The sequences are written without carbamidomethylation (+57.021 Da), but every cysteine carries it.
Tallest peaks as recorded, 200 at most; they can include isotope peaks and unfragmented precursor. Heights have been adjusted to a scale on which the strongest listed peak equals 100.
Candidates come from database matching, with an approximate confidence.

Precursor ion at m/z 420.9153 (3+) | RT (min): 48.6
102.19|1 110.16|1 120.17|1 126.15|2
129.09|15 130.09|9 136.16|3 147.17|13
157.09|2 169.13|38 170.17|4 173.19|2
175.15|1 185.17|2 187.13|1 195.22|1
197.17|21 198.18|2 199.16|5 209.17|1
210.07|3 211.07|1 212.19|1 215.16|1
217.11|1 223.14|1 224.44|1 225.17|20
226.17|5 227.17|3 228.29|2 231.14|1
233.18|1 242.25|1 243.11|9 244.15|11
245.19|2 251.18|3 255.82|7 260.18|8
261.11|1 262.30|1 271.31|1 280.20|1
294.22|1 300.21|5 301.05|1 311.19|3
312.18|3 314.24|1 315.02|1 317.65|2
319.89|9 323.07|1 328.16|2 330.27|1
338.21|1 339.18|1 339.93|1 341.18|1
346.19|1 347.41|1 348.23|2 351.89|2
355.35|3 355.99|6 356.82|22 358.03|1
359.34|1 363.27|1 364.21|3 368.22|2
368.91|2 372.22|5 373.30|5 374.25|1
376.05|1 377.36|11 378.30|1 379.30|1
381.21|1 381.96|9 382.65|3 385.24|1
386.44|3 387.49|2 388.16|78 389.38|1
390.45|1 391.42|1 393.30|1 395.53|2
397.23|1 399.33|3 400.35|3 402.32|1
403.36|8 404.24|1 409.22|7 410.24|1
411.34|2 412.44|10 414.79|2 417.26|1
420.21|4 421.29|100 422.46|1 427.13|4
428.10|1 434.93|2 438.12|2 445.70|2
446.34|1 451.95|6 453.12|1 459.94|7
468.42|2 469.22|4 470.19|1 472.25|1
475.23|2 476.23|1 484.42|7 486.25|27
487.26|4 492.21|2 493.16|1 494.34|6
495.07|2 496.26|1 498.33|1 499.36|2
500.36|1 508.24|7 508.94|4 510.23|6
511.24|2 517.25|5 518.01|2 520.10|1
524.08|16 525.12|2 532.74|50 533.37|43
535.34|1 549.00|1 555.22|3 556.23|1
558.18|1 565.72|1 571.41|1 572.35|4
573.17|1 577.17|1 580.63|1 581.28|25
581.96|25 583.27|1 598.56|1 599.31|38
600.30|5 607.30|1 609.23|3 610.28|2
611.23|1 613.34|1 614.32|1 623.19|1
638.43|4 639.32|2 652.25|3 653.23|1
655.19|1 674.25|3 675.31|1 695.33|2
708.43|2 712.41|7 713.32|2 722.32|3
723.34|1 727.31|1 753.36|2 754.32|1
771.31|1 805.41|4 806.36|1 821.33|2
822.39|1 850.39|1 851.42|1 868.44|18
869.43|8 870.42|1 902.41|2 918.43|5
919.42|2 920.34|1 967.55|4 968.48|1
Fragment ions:
147.17 y1
260.18 y2
373.30 y3
510.23 y4
255.82 y4(2+)
638.43 y5
319.89 y5(2+)
377.36 y6(2+)
868.44 y7
967.55 y8
484.42 y8(2+)
532.74 y9(2+)
581.28 y10(2+)
388.16 y10(3+)
197.17 b2
508.24 b5
129.09 y1-H2O
243.11 y2-NH3
524.08 y9-H2O(2+)
169.13 a2
374.25 y3+i
511.24 y4+i
639.32 y5+i
869.43 y7+i
968.48 y8+i
Ranking:
- VPPVDDKHLLK, 0.99
PTMs: none
Theoretical neutral mass: 1259.7238 Da
Precursor error: +0.2 ppm
Bond coverage: 10 of 10
Organism: Mus musculus
Measured neutral mass: 1259.724 Da
Residues whose order the peaks leave open: none

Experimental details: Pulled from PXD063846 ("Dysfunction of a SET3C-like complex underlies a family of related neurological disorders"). The sample under study is from Mus musculus. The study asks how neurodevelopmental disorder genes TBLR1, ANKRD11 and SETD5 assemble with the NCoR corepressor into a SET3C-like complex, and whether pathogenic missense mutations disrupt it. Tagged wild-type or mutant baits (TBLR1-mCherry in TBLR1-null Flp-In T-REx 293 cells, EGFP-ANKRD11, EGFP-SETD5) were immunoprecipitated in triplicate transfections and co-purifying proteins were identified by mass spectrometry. The sample: material: cells; treatment: bait: wild-type EGFP-ANKRD11. Proteolysis was carried out with trypsin. Spectra were acquired by HCD fragmentation. Fragment m/z values are accurate only to about 0.5.